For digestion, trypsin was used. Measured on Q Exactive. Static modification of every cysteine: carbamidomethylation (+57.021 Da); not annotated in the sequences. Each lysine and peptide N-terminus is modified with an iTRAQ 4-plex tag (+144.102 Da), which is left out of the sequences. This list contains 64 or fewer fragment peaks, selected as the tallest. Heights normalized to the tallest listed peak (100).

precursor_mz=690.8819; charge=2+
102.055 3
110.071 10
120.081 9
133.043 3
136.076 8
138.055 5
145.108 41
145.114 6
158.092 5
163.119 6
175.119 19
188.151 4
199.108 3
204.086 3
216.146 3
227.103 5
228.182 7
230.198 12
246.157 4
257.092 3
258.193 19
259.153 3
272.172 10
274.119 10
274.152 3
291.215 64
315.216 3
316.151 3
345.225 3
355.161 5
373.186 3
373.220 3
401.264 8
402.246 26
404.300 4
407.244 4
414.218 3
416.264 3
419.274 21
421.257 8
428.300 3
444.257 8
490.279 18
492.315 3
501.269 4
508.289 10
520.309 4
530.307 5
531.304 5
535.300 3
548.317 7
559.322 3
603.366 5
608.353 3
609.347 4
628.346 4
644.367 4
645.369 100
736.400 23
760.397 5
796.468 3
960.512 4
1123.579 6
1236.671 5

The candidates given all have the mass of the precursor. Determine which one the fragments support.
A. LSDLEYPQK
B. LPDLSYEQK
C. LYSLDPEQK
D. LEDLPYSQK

Final answer: C, LYSLDPEQK.

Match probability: 99%
Explained peaks: 291.215 -> y1, 419.274 -> y2, 548.317 -> y3, 645.369 -> y4, 760.397 -> y5, 960.512 -> y7, 1123.579 -> y8, 258.193 -> b1, 421.257 -> b2, 508.289 -> b3, 736.400 -> b5, 401.264 -> y2-18, 402.246 -> y2-17, 530.307 -> y3-18, 628.346 -> y4-17, 490.279 -> b3-18, 603.366 -> b4-18, 230.198 -> a1, 199.108 -> internal-PE-28, 227.103 -> internal-PE, 316.151 -> internal-SLD, 355.161 -> internal-PEQ, 102.055 -> E immonium, 136.076 -> Y immonium, 145.108 -> tag ion